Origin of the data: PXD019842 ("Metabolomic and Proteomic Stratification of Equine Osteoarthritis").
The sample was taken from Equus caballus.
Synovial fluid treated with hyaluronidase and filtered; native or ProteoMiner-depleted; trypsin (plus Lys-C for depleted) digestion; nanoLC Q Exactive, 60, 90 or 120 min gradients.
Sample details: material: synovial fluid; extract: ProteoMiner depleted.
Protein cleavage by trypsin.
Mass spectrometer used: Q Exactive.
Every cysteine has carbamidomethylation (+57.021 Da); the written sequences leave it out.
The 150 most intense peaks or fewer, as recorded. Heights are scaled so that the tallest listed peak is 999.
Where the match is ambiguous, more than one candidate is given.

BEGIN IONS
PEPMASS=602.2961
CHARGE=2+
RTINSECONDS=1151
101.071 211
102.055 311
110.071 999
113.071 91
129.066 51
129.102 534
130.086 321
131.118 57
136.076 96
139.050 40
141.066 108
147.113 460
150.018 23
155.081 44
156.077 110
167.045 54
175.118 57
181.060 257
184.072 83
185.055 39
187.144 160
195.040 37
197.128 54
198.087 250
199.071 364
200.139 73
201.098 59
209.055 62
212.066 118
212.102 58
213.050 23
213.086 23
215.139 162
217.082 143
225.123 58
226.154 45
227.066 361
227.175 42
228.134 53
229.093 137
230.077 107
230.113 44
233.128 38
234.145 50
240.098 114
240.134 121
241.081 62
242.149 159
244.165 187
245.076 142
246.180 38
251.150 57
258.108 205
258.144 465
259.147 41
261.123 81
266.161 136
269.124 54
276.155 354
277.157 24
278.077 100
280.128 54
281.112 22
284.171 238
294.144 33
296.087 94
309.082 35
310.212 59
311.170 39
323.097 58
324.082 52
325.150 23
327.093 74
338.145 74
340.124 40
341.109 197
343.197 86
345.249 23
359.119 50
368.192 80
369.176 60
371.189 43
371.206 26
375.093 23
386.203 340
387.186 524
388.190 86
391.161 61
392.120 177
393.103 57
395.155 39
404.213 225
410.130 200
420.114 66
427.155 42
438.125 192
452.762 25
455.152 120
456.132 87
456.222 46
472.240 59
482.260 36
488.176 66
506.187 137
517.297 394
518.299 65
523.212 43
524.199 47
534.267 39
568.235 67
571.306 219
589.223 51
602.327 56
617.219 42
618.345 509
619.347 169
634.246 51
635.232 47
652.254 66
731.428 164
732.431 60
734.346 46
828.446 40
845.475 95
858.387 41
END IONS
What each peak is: 101.071 (imm Q) | 102.055 (a1) | 129.102 (y1-H2O) | 130.086 (y1-NH3) | 147.113 (y1) | 217.082 (a2) | 227.066 (b2-H2O) | 245.076 (b2) | 258.144 (y2-H2O) | 259.147 (y2-H2O M+1) | 276.155 (y2) | 277.157 (y2 M+1) | 341.109 (b3-H2O) | 343.197 (int. TLQ) | 359.119 (b3) | 371.189 (int. LQE) | 386.203 (y3-H2O) | 387.186 (y3-NH3) | 388.190 (y3-NH3 M+1) | 404.213 (y3) | 455.152 (b4-H2O) | 456.132 (b4-NH3) | 472.240 (int. TLQE) | 517.297 (y4) | 518.299 (y4 M+1) | 568.235 (b5-H2O) | 618.345 (y5) | 619.347 (y5 M+1) | 731.428 (y6) | 732.431 (y6 M+1) | 828.446 (y7-NH3) | 845.475 (y7)
Likeliest peptide: EDNNLTLQEK, probability 99%
Mods: none
Molecular formula: C49H82N14O21
Mass error: -0.2 ppm
Share of listed intensity explained: 44%
Backbone bonds with an ion: 8 of 9
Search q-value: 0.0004
Order taken from the database: E1-D2